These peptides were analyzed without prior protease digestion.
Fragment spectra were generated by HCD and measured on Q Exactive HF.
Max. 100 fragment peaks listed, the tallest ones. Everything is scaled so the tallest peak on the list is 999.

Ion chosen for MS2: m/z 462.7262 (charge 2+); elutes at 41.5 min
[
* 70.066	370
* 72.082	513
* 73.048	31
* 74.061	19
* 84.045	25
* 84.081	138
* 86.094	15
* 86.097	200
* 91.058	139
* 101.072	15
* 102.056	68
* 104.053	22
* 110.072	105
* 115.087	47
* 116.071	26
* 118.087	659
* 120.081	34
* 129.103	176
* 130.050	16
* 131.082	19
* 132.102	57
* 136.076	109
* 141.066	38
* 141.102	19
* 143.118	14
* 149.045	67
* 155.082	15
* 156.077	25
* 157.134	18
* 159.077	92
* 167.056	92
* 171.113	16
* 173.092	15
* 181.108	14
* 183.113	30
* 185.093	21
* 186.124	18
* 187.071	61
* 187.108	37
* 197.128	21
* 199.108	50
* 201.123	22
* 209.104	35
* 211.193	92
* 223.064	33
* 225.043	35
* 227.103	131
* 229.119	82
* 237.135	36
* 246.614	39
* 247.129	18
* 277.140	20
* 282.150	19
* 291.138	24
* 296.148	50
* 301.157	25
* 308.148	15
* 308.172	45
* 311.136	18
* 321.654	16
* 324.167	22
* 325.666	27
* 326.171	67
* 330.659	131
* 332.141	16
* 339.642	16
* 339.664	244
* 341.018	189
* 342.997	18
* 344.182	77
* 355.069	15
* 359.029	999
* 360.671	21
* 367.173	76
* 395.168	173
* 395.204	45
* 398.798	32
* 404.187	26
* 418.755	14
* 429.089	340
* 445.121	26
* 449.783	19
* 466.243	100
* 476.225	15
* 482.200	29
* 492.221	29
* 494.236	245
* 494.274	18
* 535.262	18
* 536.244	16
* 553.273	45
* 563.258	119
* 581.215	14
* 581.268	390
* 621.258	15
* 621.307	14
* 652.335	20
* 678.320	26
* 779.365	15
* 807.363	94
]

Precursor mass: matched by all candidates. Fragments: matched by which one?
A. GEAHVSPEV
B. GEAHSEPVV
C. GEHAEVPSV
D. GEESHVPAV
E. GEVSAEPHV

A; GEAHVSPEV. Tally of matched b and y ions: 12 for A, 6 for B, 6 for C, 4 for D and 4 for E.

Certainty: 99%
Labelled peaks:
  118.087 y1
  72.082 imm. V
  581.268 b6
  70.066 imm. P
  494.236 b5
  339.664 b7++
  395.168 b4
  330.659 b7-H2O++
  227.103 internal PE
  563.258 b6-H2O
  110.072 imm. H
  466.243 a5
  807.363 b8
  159.077 a2
  229.119 y2-H2O
  344.182 y3
  367.173 a4
  102.056 imm. E
  326.171 y3-H2O
  187.071 b2
  199.108 internal PE-CO
  553.273 a6
  308.172 internal AHV
  395.204 internal AHVS
  187.108 internal VS
  237.135 internal HV
  209.104 internal AH
  404.187 b8++
  678.320 b7
  84.045 imm. E-H2O
  291.138 b6++
  324.167 internal HVS
  185.093 internal SP
  247.129 y2
  476.225 b5-H2O
  779.365 a8
  181.108 internal AH-CO